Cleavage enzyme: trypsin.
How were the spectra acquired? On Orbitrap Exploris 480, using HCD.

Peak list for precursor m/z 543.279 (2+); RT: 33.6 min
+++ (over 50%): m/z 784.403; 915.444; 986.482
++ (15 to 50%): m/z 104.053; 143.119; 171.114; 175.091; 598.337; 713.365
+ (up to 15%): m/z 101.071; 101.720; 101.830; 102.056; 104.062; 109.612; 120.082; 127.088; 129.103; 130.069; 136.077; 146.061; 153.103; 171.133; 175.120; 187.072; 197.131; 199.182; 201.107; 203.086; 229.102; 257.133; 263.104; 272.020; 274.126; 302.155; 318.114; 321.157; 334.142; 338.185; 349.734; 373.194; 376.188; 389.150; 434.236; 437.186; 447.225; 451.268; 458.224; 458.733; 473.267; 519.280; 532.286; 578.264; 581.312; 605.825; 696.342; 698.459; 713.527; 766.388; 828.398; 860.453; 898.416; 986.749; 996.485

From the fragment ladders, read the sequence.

The precursor at m/z 543.279, charge 2+, has a neutral mass of 1084.543 Da.

y fragments, read from the C-terminus, starting with one water and one proton (19.018):
y1 175.120: +156.102 = R
y2 338.185: +163.065 = Y
y3 451.268: +113.083 = L/I
y4 598.337: +147.069 = F
y5 713.365: +115.028 = D
y6 784.403: +71.038 = A
y7 915.444: +131.041 = M
y8 986.482: +71.038 = A
MH+ - last y ion: 99.07 = V

Start at 1.007 (a proton) and follow the b series from the N-terminus:
b2 171.114: +170.107 = a gap (could be A + V, or G + L/I, in either order)
b3 302.155: +131.041 = M
b4 373.194: +71.039 = A

VAMADFLYR matches; calculated mass 1084.538 Da. The ladders do not distinguish L from I.

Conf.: 99%
Peak annotations:
y(1)+ 175.120
y(2)+ 338.185
y(3)+ 451.268
y(4)+ 598.337
y(5)+ 713.365
y(6)+ 784.403
y(7)+ 915.444
y(7)++ 458.224
y(8)+ 986.482
b(2)+ 171.114
b(3)+ 302.155
b(4)+ 373.194
y(2)-NH3+ 321.157
y(4)-NH3+ 581.312
y(5)-NH3+ 696.342
y(6)-H2O+ 766.388
y(7)-NH3+ 898.416
b(2)-H2O+ 153.103
a(2)+ 143.119
internal AM-CO 175.091
internal AD 187.072
internal AM 203.086
internal DF 263.104
internal MAD 318.114
internal ADF 334.142
internal DFL 376.188
internal AMAD 389.150
internal ADFL 447.225
M immonium 104.053
F immonium 120.082
Y immonium 136.077